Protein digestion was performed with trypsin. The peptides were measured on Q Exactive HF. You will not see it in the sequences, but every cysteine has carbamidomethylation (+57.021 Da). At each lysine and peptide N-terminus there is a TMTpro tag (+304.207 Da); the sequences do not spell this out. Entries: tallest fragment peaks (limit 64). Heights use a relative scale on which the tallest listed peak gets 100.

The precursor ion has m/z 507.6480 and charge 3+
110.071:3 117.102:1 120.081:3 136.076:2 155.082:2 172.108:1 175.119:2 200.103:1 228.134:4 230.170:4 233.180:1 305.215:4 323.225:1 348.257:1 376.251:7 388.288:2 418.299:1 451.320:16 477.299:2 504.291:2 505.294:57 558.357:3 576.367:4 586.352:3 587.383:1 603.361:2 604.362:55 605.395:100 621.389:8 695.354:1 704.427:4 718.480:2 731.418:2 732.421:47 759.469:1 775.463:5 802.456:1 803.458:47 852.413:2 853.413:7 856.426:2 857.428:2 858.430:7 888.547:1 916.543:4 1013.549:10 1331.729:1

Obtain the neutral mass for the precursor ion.
Neutral mass = 3 × (m/z − 1.00728) = 1519.922 Da.

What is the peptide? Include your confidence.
{"AEVQALPGK": "secure, 99%"}

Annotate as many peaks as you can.
y3+ 605.40 | b2+ 505.29 | b3+ 604.36 | b4+ 732.42 | b5+ 803.46 | y1+ 451.32 | b1+ 376.25 | a5+ 775.46 | a3+ 576.37 | cleaved tag 305.22 | a4+ 704.43 | b6+ 916.54 | VQ internal 228.13 | b3-H2O+ 586.35 | a2+ 477.30 | PG internal 155.08 | y4+ 718.48 | a6+ 888.55 | QA-CO internal 172.11 | a1+ 348.26 | y3-H2O+ 587.38 | QA internal 200.10